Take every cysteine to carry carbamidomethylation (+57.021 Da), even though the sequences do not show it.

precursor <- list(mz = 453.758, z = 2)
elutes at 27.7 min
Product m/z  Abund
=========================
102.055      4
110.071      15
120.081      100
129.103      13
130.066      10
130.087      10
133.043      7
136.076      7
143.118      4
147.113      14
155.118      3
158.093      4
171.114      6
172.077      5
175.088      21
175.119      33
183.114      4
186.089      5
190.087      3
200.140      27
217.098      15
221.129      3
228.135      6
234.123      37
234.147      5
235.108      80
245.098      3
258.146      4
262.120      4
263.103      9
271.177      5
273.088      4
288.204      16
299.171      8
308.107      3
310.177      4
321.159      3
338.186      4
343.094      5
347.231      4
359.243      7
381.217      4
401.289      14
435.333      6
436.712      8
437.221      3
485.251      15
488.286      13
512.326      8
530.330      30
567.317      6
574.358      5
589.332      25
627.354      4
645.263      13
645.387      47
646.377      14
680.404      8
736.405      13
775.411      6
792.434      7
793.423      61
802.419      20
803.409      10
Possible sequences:
- IGFTELAR - 0.95
PTMs: none; Chemical formula: C41H67N11O12; Bonds covered: 6 of 7; Precursor neutral mass: 905.501 Da; Order not shown by the fragments: L6-A7
Ion assignments: 102.06 imm E; 120.08 imm F; 143.12 a2; 158.09 y1-NH3; 171.11 b2; 175.12 y1; 359.24 y3; 488.29 y4; 589.33 y5; 736.41 y6; 775.41 y7-H2O; 793.42 y7

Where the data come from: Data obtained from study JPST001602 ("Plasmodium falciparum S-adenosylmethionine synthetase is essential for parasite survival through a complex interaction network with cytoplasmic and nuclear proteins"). Sample details: organism: Plasmodium falciparum; strain: NF54; extract: streptavidin pull-down of biotinylated proteins; method: nanoLC-MS/MS Orbitrap Exploris 480 DDA positive mode. Proteolytic enzyme: trypsin. Fragmented by HCD.